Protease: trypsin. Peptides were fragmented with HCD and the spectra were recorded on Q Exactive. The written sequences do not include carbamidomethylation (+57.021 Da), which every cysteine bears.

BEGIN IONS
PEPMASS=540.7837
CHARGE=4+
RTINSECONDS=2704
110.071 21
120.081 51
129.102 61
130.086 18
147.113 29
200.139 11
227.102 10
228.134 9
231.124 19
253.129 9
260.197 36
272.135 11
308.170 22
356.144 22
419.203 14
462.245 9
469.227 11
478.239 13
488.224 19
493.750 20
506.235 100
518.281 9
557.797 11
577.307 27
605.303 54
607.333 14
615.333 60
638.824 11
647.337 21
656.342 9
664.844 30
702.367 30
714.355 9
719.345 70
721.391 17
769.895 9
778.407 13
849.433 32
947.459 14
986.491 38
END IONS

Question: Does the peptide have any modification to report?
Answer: No modification to report.

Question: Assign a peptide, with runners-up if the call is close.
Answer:
1. DRFSVNLDVKHFSPEELK - 0.99

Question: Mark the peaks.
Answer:
  110.071 immonium H
  120.081 immonium F
  129.102 y1-H2O
  130.086 y1-NH3
  147.113 y1
  200.139 internal-NL-CO
  227.102 internal-PE
  228.134 internal-NL
  260.197 y2
  272.135 b2
  308.170 y5++
  356.144 internal-PEE
  419.203 b3
  469.227 internal-PEEL
  478.239 a4
  488.224 b4-H2O
  493.750 y8++
  506.235 b4
  518.281 y4
  557.797 y9++
  577.307 a5
  605.303 b5
  607.333 y10++
  615.333 y5
  647.337 b11-H2O++
  656.342 b11++
  664.844 y11++
  702.367 y6
  719.345 b6
  721.391 y12++
  769.895 y13-NH3++
  778.407 y13++
  849.433 y7
  947.459 b8
  986.491 y8

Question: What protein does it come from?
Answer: Alpha-crystallin B chain (CRYAB, P02511), residues 73 to 90.

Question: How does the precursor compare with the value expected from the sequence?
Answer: From the calculated m/z, 540.7826, an error of +2.1 ppm follows.